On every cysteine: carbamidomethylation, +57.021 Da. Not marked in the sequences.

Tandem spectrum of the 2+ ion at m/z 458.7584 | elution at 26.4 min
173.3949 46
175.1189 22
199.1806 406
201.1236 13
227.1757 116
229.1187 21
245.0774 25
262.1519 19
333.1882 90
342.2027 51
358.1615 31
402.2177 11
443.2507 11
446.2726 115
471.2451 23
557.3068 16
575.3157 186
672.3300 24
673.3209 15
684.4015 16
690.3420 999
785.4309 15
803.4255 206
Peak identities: 175.1189 -> y(1) +R; 262.1519 -> y(2) +S; 333.1882 -> y(3) +A; 446.2726 -> y(4) +L; 575.3157 -> y(5) +E; 690.3420 -> y(6) +D; 803.4255 -> y(7) +L; 402.2177 -> y(7)^2+; 227.1757 -> b(2) +LL; 342.2027 -> b(3) +D; 471.2451 -> b(4) +E; 557.3068 -> y(5)-18; 672.3300 -> y(6)-18; 673.3209 -> y(6)-17; 199.1806 -> a(2); 443.2507 -> a(4); 201.1236 -> int LD-28; 229.1187 -> int LD; 245.0774 -> int DE; 358.1615 -> int LDE
Peptide call: LLDELASR (99%)
Modified residues: none; Precursor mass error: -0.3 ppm; Bond coverage: 7 of 7; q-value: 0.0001; Organism: Ferrimicrobium acidiphilum

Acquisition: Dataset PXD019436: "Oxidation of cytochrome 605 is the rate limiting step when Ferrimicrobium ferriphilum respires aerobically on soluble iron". Species sampled: Ferrimicrobium acidiphilum DSM 19497. The sample: run type: fraction series; strain: DSM 19497; material: cells; fraction: basic reverse phase fraction 09. Cleavage enzyme: trypsin. Spectra from Orbitrap Fusion, fragmentation method HCD.